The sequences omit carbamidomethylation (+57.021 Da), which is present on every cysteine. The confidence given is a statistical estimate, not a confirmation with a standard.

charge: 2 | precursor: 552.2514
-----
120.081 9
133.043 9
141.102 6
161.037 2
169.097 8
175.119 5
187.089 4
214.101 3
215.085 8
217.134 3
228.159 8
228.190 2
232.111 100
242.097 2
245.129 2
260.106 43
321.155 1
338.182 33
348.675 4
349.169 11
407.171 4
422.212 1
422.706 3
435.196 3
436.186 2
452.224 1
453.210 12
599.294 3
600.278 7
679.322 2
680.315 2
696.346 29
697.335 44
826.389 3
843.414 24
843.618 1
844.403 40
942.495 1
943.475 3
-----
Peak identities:
232.111	a2
697.335	y5
260.106	b2
844.403	y6
338.182	y2
453.210	y3
349.169	y5 2+
120.081	Imm-F
133.043	a1
600.278	y4
175.119	y1
407.171	b3
217.134	FP-CO internal
435.196	y3-H2O
422.706	y6 2+
943.475	y7
245.129	FP internal
242.097	b2-H2O
436.186	y3-NH3
680.315	y5-NH3
321.155	y2-NH3
Proposed sequence: CVFPFN[+0.9840]YR
Reliability: 98%
PTMs: deamidation on N6
Mass error: -2.1 ppm
Share of listed intensity explained: 75%
Bond coverage: 7 of 7
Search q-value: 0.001

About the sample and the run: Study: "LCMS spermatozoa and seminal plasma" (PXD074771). Sample organism: Equus caballus. Paired proteomic comparison of seminal plasma and spermatozoa fractions obtained from the same ejaculates of adult stallions. The aim is to compare abundance-based functional specialization between the two semen compartments. The proteins had been digested by trypsin. Instrument used: Q Exactive HF. Fragmentation used: HCD.